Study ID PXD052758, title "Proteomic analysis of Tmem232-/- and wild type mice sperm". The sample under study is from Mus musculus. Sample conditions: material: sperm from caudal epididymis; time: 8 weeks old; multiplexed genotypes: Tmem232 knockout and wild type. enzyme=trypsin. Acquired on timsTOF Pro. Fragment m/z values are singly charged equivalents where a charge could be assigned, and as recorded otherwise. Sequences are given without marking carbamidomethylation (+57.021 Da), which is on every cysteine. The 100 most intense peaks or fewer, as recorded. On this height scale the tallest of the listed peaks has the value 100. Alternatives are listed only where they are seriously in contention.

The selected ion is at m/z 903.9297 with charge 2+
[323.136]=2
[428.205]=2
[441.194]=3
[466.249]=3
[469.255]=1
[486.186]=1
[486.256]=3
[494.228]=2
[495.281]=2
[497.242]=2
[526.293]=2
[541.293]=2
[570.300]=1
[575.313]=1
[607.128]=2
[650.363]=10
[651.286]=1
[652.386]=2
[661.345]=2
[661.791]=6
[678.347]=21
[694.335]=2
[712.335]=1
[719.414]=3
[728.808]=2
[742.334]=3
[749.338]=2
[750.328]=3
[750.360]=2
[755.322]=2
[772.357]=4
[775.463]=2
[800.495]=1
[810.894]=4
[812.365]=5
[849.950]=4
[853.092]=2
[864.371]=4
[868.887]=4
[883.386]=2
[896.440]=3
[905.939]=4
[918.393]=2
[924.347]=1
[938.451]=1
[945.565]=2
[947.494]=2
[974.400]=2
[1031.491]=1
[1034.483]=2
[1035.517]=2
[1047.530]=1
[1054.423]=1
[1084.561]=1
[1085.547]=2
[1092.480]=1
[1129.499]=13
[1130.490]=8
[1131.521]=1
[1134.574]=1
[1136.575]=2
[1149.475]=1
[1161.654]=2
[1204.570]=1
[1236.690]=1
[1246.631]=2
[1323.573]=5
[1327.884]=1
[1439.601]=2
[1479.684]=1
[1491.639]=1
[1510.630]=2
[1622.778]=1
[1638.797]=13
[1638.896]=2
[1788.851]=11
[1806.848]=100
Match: AIIADGHPMESDTFFR
Chance of being right: 90%
Alternatives: none
Precursor mass error: +2.3 ppm
Matched intensity: 51%
Cleavages seen: 7 of 15
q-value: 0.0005
Protein match: Fascin-3 (Fscn3, Q9QXW4)
Protein positions: 325-340
Precursor neutral mass: 1805.845 Da
Matched peaks: 469.255 -> y(3), 570.300 -> y(4), 772.357 -> y(6), 1129.499 -> y(9), 1323.573 -> y(11), 755.322 -> y(13)++, 541.293 -> b(6), 678.347 -> b(7), 883.386 -> y(7)-H2O, 1491.639 -> y(13)-H2O, 650.363 -> a(7), 1806.848 -> precursor